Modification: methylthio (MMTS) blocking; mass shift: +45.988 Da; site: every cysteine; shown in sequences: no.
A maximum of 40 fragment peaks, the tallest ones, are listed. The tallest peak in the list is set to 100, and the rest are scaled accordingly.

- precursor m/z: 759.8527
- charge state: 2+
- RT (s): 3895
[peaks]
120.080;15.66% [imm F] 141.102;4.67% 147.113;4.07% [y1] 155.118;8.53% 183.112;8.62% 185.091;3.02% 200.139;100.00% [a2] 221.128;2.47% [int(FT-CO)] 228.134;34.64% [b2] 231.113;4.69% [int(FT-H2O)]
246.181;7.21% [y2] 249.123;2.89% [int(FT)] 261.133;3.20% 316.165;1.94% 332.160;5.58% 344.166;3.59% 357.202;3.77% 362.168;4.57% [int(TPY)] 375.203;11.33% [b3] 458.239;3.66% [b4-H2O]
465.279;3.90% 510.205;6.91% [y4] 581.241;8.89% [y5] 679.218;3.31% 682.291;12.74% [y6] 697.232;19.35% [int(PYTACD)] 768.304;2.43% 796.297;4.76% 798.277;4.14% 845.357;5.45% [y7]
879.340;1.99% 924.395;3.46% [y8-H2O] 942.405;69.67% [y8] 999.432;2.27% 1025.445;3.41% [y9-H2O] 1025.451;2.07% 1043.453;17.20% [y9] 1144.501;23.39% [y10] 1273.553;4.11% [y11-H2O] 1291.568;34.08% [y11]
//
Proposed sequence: NIFTTPYTACDVK (prob. 0.99)
Modifications: only the fixed ones
Formula: C67H103N15O21S2
Bonds covered: 10 of 12

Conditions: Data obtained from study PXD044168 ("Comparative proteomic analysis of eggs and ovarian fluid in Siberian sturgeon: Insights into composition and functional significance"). This sample is of Acipenser baerii origin. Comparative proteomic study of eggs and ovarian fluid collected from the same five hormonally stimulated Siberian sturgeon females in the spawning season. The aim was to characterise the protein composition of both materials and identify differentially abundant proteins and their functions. Digestion was done with trypsin. The data come from Orbitrap Exploris 480.